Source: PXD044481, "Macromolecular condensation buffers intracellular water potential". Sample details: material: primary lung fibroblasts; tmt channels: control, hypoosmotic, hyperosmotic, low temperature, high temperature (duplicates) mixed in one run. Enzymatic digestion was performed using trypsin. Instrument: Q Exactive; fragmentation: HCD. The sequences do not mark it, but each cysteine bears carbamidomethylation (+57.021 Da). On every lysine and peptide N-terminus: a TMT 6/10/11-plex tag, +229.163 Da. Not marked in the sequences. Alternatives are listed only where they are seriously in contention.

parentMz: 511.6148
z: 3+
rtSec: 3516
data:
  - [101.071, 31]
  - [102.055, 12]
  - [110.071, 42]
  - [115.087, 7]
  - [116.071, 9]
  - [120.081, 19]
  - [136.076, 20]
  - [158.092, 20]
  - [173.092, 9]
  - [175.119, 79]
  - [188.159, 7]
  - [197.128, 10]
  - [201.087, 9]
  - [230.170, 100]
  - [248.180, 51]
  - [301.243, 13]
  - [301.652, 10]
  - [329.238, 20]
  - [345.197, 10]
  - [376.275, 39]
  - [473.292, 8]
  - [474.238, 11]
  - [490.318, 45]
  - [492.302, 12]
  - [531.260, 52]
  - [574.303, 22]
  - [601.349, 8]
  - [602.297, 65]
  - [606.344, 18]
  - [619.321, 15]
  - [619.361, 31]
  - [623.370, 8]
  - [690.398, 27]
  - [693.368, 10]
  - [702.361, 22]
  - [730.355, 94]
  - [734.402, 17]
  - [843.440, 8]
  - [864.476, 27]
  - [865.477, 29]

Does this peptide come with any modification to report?
No modifications to list.

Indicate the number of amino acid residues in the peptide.
It has 10 residues.

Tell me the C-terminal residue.
Lysine, i.e. K.

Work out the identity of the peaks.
{"101.07": "immonium Q", "102.06": "immonium E", "230.17": "whole tag", "345.20": "b1+", "376.28": "y1+", "473.29": "y2-NH3+", "474.24": "b2+", "490.32": "y2+", "531.26": "b3+", "574.30": "a4+", "601.35": "y3-H2O+", "602.30": "b4+", "619.36": "y3+", "690.40": "y4+", "702.36": "a5+", "730.36": "b5+", "843.44": "b6+"}

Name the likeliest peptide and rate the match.
- DEGAQLAENK: 99%

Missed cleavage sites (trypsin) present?
No missed cleavages.

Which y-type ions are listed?
y1, y2, y3 and y4.

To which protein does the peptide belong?
Tetratricopeptide repeat protein 33 (Ttc33, Q9D6K7), residues 64 to 73.

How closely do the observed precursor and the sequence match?
Taking 511.6155 as the calculated m/z, the error equals -1.4 ppm.